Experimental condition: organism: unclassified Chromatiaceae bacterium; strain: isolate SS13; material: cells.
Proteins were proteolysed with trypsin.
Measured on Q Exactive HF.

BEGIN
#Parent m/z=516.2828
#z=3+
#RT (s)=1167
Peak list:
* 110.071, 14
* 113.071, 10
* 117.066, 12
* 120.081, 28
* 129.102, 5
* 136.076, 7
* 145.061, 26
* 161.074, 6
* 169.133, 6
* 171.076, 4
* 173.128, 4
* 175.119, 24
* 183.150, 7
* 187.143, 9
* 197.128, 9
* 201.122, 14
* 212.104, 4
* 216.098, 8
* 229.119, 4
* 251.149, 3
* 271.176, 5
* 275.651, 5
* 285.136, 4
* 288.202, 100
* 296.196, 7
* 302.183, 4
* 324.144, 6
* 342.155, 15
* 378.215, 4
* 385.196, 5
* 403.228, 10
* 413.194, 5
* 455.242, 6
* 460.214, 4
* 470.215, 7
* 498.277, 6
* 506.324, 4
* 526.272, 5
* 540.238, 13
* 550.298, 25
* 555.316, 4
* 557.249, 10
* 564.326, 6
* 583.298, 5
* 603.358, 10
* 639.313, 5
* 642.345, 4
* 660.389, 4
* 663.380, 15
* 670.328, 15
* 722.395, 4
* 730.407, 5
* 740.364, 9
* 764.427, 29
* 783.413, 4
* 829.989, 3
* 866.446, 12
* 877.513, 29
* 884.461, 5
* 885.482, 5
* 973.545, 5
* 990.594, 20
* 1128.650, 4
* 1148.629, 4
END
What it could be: {"SGAGFHILTIFDIR": "99%"}
Molecular formula: C72H111N19O19
Monoisotopic mass: 1545.8304 Da
Precursor error: -2.4 ppm
Bond coverage: 12 of 13
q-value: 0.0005
Precursor neutral mass: 1545.827 Da
Order taken from the database: G4-F5
Matched peaks: 110.071 is imm(H), 117.066 is a2, 120.081 is imm(F), 145.061 is b2, 175.119 is y1, 201.122 is DI-CO internal, 216.098 is b3, 229.119 is DI internal, 251.149 is HI internal, 271.176 is y2-NH3, 275.651 is y4++, 285.136 is FH internal, 288.202 is y2, 342.155 is GFH internal, 403.228 is y3, 413.194 is AGFH internal, 455.242 is GFHI internal, 550.298 is y4, 557.249 is b6, 564.326 is y9++, 663.380 is y5, 670.328 is b7, 730.407 is y13++, 764.427 is y6, 783.413 is b8, 866.446 is b9-H2O, 877.513 is y7, 884.461 is b9, 990.594 is y8